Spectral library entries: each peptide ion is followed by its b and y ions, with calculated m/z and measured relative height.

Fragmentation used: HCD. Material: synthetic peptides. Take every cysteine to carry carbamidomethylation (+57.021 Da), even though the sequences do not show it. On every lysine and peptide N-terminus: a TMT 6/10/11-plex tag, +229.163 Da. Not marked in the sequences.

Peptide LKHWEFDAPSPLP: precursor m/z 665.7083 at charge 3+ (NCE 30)
116.071 (72) [y1]
229.155 (3) [y2]
326.207 (6) [y3]
343.254 (2) [b1]
419.289 (3) [b3^2+]
510.292 (2) [y5]
512.329 (3) [b4^2+]
576.850 (12) [b5^2+]
650.384 (6) [b6^2+]
700.512 (1) [b2]
707.898 (60) [b7^2+]
743.416 (100) [b8^2+]
791.943 (11) [b9^2+]
835.459 (83) [b10^2+]
883.985 (5) [b11^2+]
940.527 (38) [b12^2+]
1414.788 (2) [b7]
1485.825 (5) [b8]

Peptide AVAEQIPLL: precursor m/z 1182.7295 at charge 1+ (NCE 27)
301.207 (2) [b1]
342.239 (2) [y3]
400.276 (4) [b2]
471.313 (5) [b3]
600.355 (9) [b4]
728.414 (43) [b5]
841.498 (100) [b6]
938.551 (2) [b7]
1051.635 (6) [b8]

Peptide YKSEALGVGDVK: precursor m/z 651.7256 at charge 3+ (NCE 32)
375.749 (3) [b2^2+]
376.276 (33) [y1]
419.265 (6) [b3^2+]
475.344 (56) [y2]
483.787 (50) [b4^2+]
519.305 (74) [b5^2+]
575.847 (62) [b6^2+]
590.371 (15) [y3]
604.358 (100) [b7^2+]
647.393 (85) [y4]
653.892 (50) [b8^2+]
682.403 (12) [b9^2+]
739.916 (38) [b10^2+]
746.461 (14) [y5]
789.451 (6) [b11^2+]
803.482 (48) [y6]
916.567 (9) [y7]
966.566 (5) [b4]
987.604 (5) [y8]
1037.603 (8) [b5]
1150.687 (4) [b6]
1207.709 (3) [b7]

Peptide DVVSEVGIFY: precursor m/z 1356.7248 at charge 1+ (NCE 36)
329.150 (3) [y2]
345.197 (68) [b1]
444.266 (70) [b2]
543.334 (60) [b3]
630.366 (49) [b4]
759.409 (100) [b5]
858.477 (33) [b6]
915.498 (71) [b7]
1028.583 (9) [b8]

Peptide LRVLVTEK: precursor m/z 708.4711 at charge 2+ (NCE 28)
343.254 (19) [b1]
376.276 (100) [y1]
499.355 (32) [b2]
505.318 (12) [y2]
537.348 (11) [y7^2+]
598.424 (7) [b3]
606.366 (33) [y3]
705.434 (20) [y4]
711.508 (6) [b4]
810.576 (8) [b5]
818.518 (26) [y5]
911.624 (4) [b6]
917.587 (31) [y6]
1040.667 (34) [b7]
1073.688 (3) [y7]

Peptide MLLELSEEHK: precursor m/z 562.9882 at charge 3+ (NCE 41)
257.171 (43) [y2^2+]
321.692 (3) [y3^2+]
361.211 (31) [b1]
376.276 (94) [y1]
386.214 (2) [y4^2+]
429.730 (5) [y5^2+]
474.295 (68) [b2]
486.272 (2) [y6^2+]
513.335 (45) [y2]
587.379 (62) [b3]
642.377 (14) [y3]
716.421 (100) [b4]
771.420 (8) [y4]
829.505 (19) [b5]
858.452 (13) [y5]
916.538 (11) [b6]
971.536 (3) [y6]
1045.580 (5) [b7]
1100.578 (2) [y7]
1174.623 (2) [b8]